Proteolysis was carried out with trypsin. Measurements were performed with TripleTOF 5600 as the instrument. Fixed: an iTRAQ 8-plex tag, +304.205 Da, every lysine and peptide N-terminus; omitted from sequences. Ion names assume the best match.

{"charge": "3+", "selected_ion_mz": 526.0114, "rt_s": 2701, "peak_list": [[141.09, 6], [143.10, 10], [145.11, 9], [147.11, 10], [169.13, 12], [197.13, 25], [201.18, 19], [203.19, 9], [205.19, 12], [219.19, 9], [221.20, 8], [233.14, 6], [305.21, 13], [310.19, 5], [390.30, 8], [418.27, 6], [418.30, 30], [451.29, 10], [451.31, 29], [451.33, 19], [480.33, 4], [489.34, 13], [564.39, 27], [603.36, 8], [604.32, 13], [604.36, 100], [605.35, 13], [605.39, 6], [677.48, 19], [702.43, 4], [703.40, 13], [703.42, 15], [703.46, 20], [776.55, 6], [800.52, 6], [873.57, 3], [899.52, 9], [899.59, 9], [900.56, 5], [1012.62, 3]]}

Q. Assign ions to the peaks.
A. 604.36 (b3), 418.30 (b1), 451.31 (y1), 564.39 (y2), 197.13 (VP internal), 677.48 (y3), 703.42 (b4), 489.34 (b2), 305.21 (whole tag), 169.13 (VP-CO internal), 899.52 (b6), 390.30 (a1), 776.55 (y4), 1012.62 (b7), 873.57 (y5)

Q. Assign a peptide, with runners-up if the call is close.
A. LADVPVILK
Est. probability: 0.99

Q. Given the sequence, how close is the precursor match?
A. Calc. m/z 526.0146, error -6.2 ppm.

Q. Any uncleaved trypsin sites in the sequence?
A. Missed sites: 0.

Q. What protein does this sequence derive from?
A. NADH-quinone oxidoreductase subunit D (TEU_08445, A0A097QV46), residues 375 to 383.